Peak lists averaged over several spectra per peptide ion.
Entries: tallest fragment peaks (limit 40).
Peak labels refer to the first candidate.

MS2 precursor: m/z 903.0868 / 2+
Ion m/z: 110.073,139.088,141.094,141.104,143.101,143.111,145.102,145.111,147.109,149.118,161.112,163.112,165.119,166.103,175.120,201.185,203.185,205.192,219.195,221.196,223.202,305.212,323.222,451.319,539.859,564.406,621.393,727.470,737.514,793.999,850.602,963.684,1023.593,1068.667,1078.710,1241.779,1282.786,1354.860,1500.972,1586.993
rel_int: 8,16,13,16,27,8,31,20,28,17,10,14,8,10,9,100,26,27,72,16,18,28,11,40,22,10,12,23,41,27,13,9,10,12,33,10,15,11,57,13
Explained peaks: 305.212: tag ion, 451.319: y(1), 539.859: b(4)++, 564.406: y(2), 621.393: b(5)++, 727.470: y(3), 737.514: b(1), 850.602: b(2), 963.684: b(3), 1068.667: y(6), 1078.710: b(4), 1241.779: b(5), 1354.860: b(6)
Top hit: [+304.2054]-K[+304.2054]IIDYIK[+304.2054]
P(correct): 60%
Runners-up: [+304.2054]-K[+304.2054]LLDYLK[+304.2054] - 40%
The I/L forms fit the peaks equally well.

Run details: The sample material stems from Escherichia coli. The fragments were produced by HCD.